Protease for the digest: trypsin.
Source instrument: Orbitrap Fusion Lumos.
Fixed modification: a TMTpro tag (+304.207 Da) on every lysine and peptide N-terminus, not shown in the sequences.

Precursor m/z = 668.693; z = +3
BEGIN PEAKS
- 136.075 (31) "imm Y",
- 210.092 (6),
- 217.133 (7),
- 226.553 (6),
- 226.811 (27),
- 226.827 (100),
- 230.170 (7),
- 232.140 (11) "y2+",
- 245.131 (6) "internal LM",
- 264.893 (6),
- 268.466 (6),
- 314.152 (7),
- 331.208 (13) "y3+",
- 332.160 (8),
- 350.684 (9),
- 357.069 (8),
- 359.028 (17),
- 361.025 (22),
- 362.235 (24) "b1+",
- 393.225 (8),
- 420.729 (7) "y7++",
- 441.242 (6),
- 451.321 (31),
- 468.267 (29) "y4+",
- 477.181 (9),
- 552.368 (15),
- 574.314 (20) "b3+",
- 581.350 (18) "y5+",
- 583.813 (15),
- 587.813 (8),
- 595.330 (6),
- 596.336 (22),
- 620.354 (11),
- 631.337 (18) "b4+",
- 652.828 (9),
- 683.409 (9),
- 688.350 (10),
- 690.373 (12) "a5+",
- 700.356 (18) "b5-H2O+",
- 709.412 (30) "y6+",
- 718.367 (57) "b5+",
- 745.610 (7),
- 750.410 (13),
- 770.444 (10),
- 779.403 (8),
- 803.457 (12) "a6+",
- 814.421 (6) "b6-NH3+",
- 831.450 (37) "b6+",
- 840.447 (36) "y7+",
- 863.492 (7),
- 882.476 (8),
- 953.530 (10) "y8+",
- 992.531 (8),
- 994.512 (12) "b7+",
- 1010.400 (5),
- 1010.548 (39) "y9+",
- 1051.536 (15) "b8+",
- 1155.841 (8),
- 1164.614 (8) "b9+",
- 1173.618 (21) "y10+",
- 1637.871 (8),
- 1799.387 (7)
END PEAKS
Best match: GPN[+0.9840]GSLYGLMQLHVGR - firm, 98%
Modifications: deamidation on N3
Chemical formula: C82[13C]7H143N23[15N]2O25S
Calculated mass: 2003.0583 Da
Matched intensity: 50%
Protein: Transglycosylase SLT domain-containing protein (Bd1220, Q6MNM6)
Species: Bdellovibrio bacteriovorus
Neutral mass: 2003.057 Da
Stretches of unproven order: P2-N3, G15-R16